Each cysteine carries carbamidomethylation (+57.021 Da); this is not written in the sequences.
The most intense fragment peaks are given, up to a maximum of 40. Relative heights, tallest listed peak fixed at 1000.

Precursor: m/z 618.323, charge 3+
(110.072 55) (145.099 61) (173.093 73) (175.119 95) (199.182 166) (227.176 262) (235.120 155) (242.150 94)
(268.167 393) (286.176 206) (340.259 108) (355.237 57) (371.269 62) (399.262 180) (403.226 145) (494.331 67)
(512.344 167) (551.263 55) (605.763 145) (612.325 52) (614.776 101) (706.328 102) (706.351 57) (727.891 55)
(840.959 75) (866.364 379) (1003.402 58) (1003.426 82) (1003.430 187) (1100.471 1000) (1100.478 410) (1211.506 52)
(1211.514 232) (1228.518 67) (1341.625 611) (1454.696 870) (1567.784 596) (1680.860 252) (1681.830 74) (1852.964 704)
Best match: ATLLLIQPHCTSDLDR
How sure: 99%
Calculated monoisotopic mass: 1851.9513 Da; Share of listed intensity explained: 80%; Cleavages seen: 11 of 15; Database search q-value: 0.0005; Protein match: Angiotensinogen (Agt, P11859); Protein positions: 331-346; Measured neutral mass: 1851.947 Da
Ions assigned: imm. H at 110.072 | a2 at 145.099 | b2 at 173.093 | y1 at 175.119 | internal LL-CO at 199.182 | internal LL at 227.176 | internal PH at 235.120 | internal IQ at 242.150 | b3-H2O at 268.167 | b3 at 286.176 | internal LLL at 340.259 | internal LIQ at 355.237 | b4 at 399.262 | y3 at 403.226 | b5-H2O at 494.331 | b5 at 512.344 | y10-H2O++ at 605.763 | parent-H2O+++ at 612.325 | y10++ at 614.776 | y6 at 706.328 | y7 at 866.364 | y8 at 1003.426 | y9 at 1100.478 | y10-NH3 at 1211.514 | y10 at 1228.518 | y11 at 1341.625 | y12 at 1454.696 | y13 at 1567.784 | y14 at 1680.860 | parent at 1852.964

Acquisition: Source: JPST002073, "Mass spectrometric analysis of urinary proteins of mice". Source organism: Mus musculus. Mouse urinary proteins analysed by semiquantitative LC-MS/MS on a TripleTOF 5600. Sample conditions: material: urine. The digesting enzyme was trypsin. The instrument in this experiment was TripleTOF 5600.